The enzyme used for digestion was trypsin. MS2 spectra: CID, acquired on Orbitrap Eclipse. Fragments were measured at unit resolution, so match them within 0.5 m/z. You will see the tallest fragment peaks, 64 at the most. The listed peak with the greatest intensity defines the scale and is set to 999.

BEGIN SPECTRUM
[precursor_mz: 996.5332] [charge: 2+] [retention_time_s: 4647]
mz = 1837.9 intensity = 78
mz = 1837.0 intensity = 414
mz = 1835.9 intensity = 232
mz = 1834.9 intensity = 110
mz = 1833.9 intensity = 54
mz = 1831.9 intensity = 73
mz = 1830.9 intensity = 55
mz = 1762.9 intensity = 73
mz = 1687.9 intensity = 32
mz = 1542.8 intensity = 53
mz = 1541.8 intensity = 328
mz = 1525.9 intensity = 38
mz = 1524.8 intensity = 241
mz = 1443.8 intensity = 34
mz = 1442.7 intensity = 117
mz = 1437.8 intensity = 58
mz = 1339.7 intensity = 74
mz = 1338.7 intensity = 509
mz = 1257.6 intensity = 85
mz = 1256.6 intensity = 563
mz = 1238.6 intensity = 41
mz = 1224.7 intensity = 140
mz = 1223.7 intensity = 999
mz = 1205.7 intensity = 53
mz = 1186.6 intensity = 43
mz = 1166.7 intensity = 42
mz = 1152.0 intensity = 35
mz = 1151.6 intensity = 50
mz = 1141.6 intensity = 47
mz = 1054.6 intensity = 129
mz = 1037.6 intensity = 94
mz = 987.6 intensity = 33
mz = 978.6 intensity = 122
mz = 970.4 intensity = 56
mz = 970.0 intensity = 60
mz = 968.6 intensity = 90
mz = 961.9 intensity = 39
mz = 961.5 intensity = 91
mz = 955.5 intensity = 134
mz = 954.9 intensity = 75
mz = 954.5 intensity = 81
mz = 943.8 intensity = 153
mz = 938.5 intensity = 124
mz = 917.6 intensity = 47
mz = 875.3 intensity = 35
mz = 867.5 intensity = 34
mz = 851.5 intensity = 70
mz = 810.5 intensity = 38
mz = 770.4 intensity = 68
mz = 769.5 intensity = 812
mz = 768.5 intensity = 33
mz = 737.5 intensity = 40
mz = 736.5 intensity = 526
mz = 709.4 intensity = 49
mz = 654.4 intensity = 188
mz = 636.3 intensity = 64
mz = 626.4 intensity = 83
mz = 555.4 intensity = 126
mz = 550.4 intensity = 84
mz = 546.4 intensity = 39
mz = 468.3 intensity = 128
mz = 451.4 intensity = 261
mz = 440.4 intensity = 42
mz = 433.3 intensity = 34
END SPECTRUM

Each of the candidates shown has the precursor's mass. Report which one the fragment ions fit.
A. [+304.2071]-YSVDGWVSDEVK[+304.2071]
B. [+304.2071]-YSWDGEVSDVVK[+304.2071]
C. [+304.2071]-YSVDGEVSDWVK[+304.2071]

(C)

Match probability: 0.99
Fragment annotation: y1-H2O 433.3, a1 440.4, y1 451.4, b1 468.3, y2 550.4, b2 555.4, a3 626.4, b3-H2O 636.3, b3 654.4, y3 736.5, y3 isotope 737.5, b4 769.5, b4 isotope 770.4, y4 851.5, y5 938.5, b6 955.5, parent-H2O++ 987.6, y6 1037.6, b7 1054.6, b8 1141.6, y7 1166.7, y8-H2O 1205.7, y8 1223.7, y8 isotope 1224.7, b9-H2O 1238.6, b9 1256.6, b9 isotope 1257.6, y9 1338.7, y9 isotope 1339.7, y10 1437.8, b10 1442.7, b10 isotope 1443.8, y11 1524.8, y11 isotope 1525.9, b11 1541.8, b11 isotope 1542.8